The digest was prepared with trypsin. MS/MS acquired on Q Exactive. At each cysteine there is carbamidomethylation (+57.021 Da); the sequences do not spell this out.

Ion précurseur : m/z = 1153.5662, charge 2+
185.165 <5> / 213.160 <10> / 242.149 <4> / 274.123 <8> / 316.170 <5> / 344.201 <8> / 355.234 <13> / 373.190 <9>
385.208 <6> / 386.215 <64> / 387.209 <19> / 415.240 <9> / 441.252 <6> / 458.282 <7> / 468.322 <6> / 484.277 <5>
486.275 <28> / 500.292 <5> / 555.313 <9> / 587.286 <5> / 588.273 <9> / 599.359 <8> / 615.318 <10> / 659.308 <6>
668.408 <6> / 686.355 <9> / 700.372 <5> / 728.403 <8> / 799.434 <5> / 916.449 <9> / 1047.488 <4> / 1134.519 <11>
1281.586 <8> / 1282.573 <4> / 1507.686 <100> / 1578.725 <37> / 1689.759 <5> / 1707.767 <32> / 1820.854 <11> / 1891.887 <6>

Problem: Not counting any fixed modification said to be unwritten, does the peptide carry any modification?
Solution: None.

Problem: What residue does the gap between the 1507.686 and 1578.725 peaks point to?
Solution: The step is 71.039; alanine (A) has residue mass 71.037 and matches it.

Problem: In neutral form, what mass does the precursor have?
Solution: Taking the proton mass 1.00728 off the m/z and then multiplying by 2 gives 2305.118 Da.

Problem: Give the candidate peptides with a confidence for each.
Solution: VLMAAIEAPEFSMGSLASDGPGR (secure)

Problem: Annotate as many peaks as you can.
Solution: 185.165 a2 | 213.160 b2 | 274.123 internal-MAA | 316.170 internal-LMA | 344.201 b3 | 385.208 internal-AAIE | 386.215 y4 | 387.209 internal-LMAA | 415.240 b4 | 458.282 a5 | 486.275 b5 | 588.273 y6 | 599.359 b6 | 659.308 y7 | 728.403 b7 | 799.434 b8 | 916.449 y10 | 1047.488 y11 | 1134.519 y12 | 1281.586 y13 | 1507.686 y15 | 1578.725 y16 | 1689.759 y17-H2O | 1707.767 y17 | 1820.854 y18 | 1891.887 y19